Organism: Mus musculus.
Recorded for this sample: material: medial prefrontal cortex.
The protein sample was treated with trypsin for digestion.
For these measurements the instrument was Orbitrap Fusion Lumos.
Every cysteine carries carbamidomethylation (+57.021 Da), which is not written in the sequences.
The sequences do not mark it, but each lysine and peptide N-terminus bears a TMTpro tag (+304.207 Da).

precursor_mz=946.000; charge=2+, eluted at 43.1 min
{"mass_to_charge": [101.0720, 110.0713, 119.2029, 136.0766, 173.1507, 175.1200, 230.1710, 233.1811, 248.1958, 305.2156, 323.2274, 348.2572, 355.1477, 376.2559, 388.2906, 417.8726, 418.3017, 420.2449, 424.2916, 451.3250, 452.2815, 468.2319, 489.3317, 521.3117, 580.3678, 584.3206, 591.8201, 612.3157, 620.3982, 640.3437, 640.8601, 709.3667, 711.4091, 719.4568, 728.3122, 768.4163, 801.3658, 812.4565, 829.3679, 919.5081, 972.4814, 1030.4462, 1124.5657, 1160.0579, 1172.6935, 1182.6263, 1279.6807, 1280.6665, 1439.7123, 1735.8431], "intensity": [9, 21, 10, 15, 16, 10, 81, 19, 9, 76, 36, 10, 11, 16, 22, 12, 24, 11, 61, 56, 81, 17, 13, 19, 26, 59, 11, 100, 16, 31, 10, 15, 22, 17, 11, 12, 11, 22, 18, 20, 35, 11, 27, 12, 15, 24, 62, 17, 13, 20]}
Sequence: FCPPLCTMEK
Match probability: 0.99
Intensity explained: 57%
Backbone bonds with an ion: 8 of 9
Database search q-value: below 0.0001
Organism: Mus musculus
Neutral mass: 1889.985 Da
Order not shown by the fragments: P4-L5
Ion assignments: tag ion (305.2156) | int CPP (355.1477) | a1 (424.2916) | y1 (451.3250) | b1 (452.2815) | int CPPL (468.2319) | y2 (580.3678) | a2 (584.3206) | y7++ (591.8201) | b2 (612.3157) | y8++ (640.3437) | b3 (709.3667) | y3 (711.4091) | y4 (812.4565) | b5 (919.5081) | y5 (972.4814) | y7 (1182.6263) | y8 (1279.6807) | y9 (1439.7123)